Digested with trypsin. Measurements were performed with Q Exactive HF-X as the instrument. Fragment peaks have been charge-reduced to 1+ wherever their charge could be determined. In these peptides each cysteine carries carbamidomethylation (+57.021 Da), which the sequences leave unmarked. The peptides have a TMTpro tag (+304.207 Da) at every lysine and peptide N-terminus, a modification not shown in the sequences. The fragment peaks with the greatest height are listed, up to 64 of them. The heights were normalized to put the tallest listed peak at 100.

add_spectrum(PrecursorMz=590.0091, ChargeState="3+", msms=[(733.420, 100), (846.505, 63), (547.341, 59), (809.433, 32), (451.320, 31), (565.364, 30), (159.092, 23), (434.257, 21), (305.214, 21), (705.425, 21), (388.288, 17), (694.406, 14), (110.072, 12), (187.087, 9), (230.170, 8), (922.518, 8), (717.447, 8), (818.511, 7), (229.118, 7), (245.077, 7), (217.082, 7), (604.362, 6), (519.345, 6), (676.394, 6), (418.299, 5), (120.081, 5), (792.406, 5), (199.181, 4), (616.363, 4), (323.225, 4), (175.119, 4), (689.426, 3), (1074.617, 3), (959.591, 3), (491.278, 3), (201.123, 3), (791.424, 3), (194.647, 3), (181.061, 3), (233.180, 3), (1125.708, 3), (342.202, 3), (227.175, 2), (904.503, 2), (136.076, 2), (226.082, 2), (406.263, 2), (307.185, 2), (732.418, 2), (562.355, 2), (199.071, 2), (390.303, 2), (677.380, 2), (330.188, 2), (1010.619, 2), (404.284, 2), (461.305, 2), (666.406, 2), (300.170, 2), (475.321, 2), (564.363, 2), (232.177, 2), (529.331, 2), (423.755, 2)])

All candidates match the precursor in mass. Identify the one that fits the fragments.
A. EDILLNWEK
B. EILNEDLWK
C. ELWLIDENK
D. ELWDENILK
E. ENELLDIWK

C (ELWLIDENK). Matched b and y ions per candidate: 2 for A, 3 for B, 11 for C, 4 for D and 2 for E.

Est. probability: 0.99
Fragment assignments: y1 at 451.320 | y2 at 565.364 | y3 at 694.406 | y4 at 809.433 | y5 at 922.518 | b1 at 434.257 | b2 at 547.341 | b3 at 733.420 | b4 at 846.505 | b5 at 959.591 | b6 at 1074.617 | y3-H2O at 676.394 | y3-NH3 at 677.380 | y4-H2O at 791.424 | y4-NH3 at 792.406 | y5-H2O at 904.503 | b2-H2O at 529.331 | a1 at 406.263 | a2 at 519.345 | a3 at 705.425 | a4 at 818.511 | int. LI-CO at 199.181 | int. ID-CO at 201.123 | int. DE-CO at 217.082 | int. LI at 227.175 | int. ID at 229.118 | int. DE at 245.077 | int. LW at 300.170 | int. LID at 342.202 | imm(W) at 159.092 | whole tag at 305.214